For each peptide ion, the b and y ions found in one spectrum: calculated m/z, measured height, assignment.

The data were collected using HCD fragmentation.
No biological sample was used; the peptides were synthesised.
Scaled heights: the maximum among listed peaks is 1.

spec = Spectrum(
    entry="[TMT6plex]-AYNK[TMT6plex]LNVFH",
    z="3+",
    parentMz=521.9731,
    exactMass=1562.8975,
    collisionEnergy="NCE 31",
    mz_array=[156.0768,301.2073,303.1452,402.2136,464.2707,468.2894,524.8314,578.3136,581.8528,631.3871,704.9213],
    intensity_array=[0.85,0.03,0.23,0.02,0.04,0.25,0.21,0.02,1.00,0.75,0.47],
    assignment=["y1","b1","y2","y3","b2","b4 2+","b5 2+","b3","b6 2+","b7 2+","b8 2+"]
)

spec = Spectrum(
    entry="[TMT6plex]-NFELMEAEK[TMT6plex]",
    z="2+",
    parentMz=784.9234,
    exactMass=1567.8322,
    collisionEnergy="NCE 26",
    mz_array=[344.2131,376.2757,491.2816,505.3183,576.3555,620.3242,705.3980,733.4082,836.4385,864.4487,949.5226,993.4913,1064.5284,1078.5652,1225.6335],
    intensity_array=[0.28,1.00,0.18,0.37,0.35,0.45,0.28,0.49,0.37,0.21,0.31,0.28,0.16,0.15,0.17],
    assignment=["b1","y1","b2","y2","y3","b3","y4","b4","y5","b5","y6","b6","b7","y7","y8"]
)

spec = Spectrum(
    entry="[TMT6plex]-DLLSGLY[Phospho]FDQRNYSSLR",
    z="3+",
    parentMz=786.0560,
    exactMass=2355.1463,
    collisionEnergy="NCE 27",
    mz_array=[175.1190,288.2030,345.1971,375.2350,448.2408,458.2812,462.2671,512.2701,569.7836,571.3653,643.3178,658.3973,715.4188,739.3734,764.8326,809.3974,828.5028,849.8854,866.4189,893.4014,947.9506,949.9435,1006.4855,1071.5325,1091.5245,1333.6278],
    intensity_array=[0.09,0.01,0.04,0.01,0.02,0.03,0.02,1.00,0.04,0.05,0.03,0.02,0.03,0.03,0.01,0.04,0.03,0.02,0.03,0.05,0.03,0.02,0.05,0.02,0.03,0.17],
    assignment=["y1","y2","b1","y3","y7 2+","b2","y4","y8 2+","y9 2+","b3","y10 2+","b4","b5","y6","y11 2+","b11 2+","b6","y13 2+","b12 2+","y14 2+","b13 2+","y15 2+","y16 2+","b7","b16 2+","b9"]
)

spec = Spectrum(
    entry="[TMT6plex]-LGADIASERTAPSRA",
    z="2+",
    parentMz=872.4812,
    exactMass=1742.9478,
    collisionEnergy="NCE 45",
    mz_array=[246.1561,333.1881,343.2543,379.7170,400.2757,430.2408,471.3128,487.7543,501.2780,571.8220,579.8149,586.3398,602.3256,622.3458,699.4238,758.4268,770.4610,857.4930,986.5356,1045.5385,1158.6226],
    intensity_array=[0.05,0.02,0.38,0.02,0.28,0.24,0.15,0.02,0.15,0.02,0.05,1.00,0.11,0.02,0.20,0.04,0.15,0.05,0.07,0.03,0.02],
    assignment=["y2","y3","b1","y7 2+","b2","y4","b3","y9 2+","y5","b9 2+","y11 2+","b4","y6","b10 2+","b5","y7","b6","b7","b8","y10","y11"]
)

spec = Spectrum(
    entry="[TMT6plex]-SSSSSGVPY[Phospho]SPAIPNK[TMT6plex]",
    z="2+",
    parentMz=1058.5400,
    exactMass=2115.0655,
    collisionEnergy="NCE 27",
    mz_array=[317.2022,376.2757,404.2343,490.3187,491.2663,578.2983,587.3714,648.3336,665.3303,700.4555,722.3518,821.4202,868.5453,955.5774,1161.5027,1248.5347,1295.6598,1394.7283,1416.6245,1451.7498,1529.7086,1538.7817],
    intensity_array=[0.03,0.08,0.03,0.01,0.03,0.04,1.00,0.01,0.05,0.12,0.07,0.68,0.11,0.05,0.03,0.05,0.34,0.01,0.06,0.02,0.27,0.02],
    assignment=["b1","y1","b2","y2","b3","b4","y3","y9 2+","b5","y4","b6","b7","y6","y7","b9","b10","y9","y10","b12","y11","b13","y12"]
)

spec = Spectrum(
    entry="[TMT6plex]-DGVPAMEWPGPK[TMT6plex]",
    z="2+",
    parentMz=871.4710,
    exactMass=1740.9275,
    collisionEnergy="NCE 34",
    mz_array=[345.1971,376.2757,402.2186,501.2870,530.3500,598.3398,621.3311,627.4027,669.3769,800.4174,813.4821,929.4600,942.5247,1073.5651,1115.5393,1144.6022,1212.5920,1241.6550,1269.6135,1397.7449],
    intensity_array=[0.17,0.03,0.23,0.72,0.10,0.03,0.02,1.00,0.10,0.09,0.19,0.26,0.05,0.03,0.17,0.02,0.01,0.29,0.03,0.03],
    assignment=["b1","y1","b2","b3","y3","b4","y9 2+","y4","b5","b6","y5","b7","y6","y7","b8","y8","b9","y9","b10","y11"]
)

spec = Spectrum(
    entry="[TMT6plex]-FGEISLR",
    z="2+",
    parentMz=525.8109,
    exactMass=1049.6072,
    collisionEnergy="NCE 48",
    mz_array=[175.1190,288.2030,375.2350,377.2386,434.2601,488.3191,563.3027,617.3617,674.3832,676.3867,763.4188],
    intensity_array=[1.00,0.10,0.08,0.19,0.22,0.19,0.93,0.01,0.09,0.20,0.10],
    assignment=["y1","y2","y3","b1","b2","y4","b3","y5","y6","b4","b5"]
)

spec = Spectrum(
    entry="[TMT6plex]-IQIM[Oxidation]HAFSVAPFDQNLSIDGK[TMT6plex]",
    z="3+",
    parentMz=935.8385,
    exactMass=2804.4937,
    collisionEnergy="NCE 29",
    mz_array=[343.2543,376.2757,433.2972,434.7492,470.2678,543.8020,548.3242,584.3969,587.3181,636.8522,661.4082,672.3708,731.4323,731.8906,748.4402,767.4092,851.9448,861.5243,868.4912,915.9741,939.5283,972.9956,975.5672,1029.5376,1086.5968,1103.6259,1173.6288,1218.6527,1272.6971,1343.7343,1365.7212,1462.7739,1533.8110],
    intensity_array=[0.13,0.27,0.87,0.60,0.80,0.53,0.53,0.13,0.53,0.13,0.33,0.53,0.27,0.33,1.00,0.13,0.13,0.33,0.13,0.07,0.13,0.13,0.27,0.07,0.27,0.27,0.13,0.20,0.13,0.40,0.13,0.87,0.27],
    assignment=["b1","y1","y2","b5 2+","b6 2+","b7 2+","y3","b3","b8 2+","b9 2+","y4","b10 2+","b4","y11 2+","y5","y12 2+","b13 2+","y6","b5","b14 2+","b6","b15 2+","y7","b16 2+","b7","y8","b8","y9","b9","b10","y10","y11","y12"]
)

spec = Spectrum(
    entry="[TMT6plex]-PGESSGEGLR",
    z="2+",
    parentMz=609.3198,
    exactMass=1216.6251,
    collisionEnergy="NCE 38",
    mz_array=[175.1190,288.2030,345.2245,384.2444,513.2870,531.2885,618.3206,687.3511,705.3526,744.3726,834.3952,873.4152,891.4166,930.4366],
    intensity_array=[1.00,0.05,0.72,0.09,0.33,0.05,0.05,0.17,0.29,0.25,0.06,0.46,0.17,0.50],
    assignment=["y1","y2","y3","b2","b3","y5","y6","b5","y7","b6","y8","b7","y9","b8"]
)

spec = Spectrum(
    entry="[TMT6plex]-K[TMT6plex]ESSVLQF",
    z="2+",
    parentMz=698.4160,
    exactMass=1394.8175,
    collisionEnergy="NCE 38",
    mz_array=[166.0863,294.1448,445.7710,495.3052,551.8472,587.4281,615.8765,716.4707,803.5027,890.5347,989.6031,1102.6873],
    intensity_array=[0.09,0.05,1.00,0.77,0.39,0.06,0.17,0.04,0.05,0.15,0.11,0.06],
    assignment=["y1","y2","b4 2+","b5 2+","b6 2+","b1","b7 2+","b2","b3","b4","b5","b6"]
)

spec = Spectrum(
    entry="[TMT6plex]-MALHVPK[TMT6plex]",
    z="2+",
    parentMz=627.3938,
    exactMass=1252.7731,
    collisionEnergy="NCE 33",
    mz_array=[341.6990,361.2107,376.2757,432.2478,447.2921,473.3285,545.3318,572.3969,682.3908,709.4558,781.4592,822.5399,893.5770],
    intensity_array=[0.02,0.12,0.10,0.20,0.01,1.00,0.29,0.15,0.33,0.12,0.31,0.05,0.05],
    assignment=["b4 2+","b1","y1","b2","y6 2+","y2","b3","y3","b4","y4","b5","y5","y6"]
)

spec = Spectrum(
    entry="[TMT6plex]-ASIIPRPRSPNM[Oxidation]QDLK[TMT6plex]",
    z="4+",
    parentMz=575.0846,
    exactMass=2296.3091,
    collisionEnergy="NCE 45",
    mz_array=[245.1835,301.2073,374.2433,376.2757,388.2393,403.2539,434.2843,473.6192,482.8107,489.3598,501.3234,560.8613,604.3867,614.4075,652.9036,709.9251,732.4453,793.9354,961.5276,993.5236,1430.7623],
    intensity_array=[0.02,0.20,0.07,0.83,0.66,0.02,0.11,0.05,0.02,0.67,1.00,0.02,0.33,0.39,0.07,0.06,0.10,0.07,0.06,0.03,0.02],
    assignment=["y2 2+","b1","b8 3+","y1","b2","b9 3+","b6 2+","b11 3+","b7 2+","y2","b3","b8 2+","y3","b4","b10 2+","b11 2+","y4","y11 2+","b15 2+","y6","y10"]
)

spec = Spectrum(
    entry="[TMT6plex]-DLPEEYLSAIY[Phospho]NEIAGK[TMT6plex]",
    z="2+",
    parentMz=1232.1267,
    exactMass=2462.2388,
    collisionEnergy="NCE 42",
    mz_array=[345.1971,376.2757,433.2972,458.2812,504.3343,555.3340,617.4184,684.3766,746.4610,813.4192,860.5039,976.4825,1089.5665,1103.5336,1176.5986,1247.6357,1360.7197],
    intensity_array=[1.00,0.18,0.27,0.35,0.26,0.06,0.12,0.15,0.05,0.26,0.05,0.15,0.08,0.02,0.06,0.04,0.02],
    assignment=["b1","y1","y2","b2","y3","b3","y4","b4","y5","b5","y6","b6","b7","y7","b8","b9","b10"]
)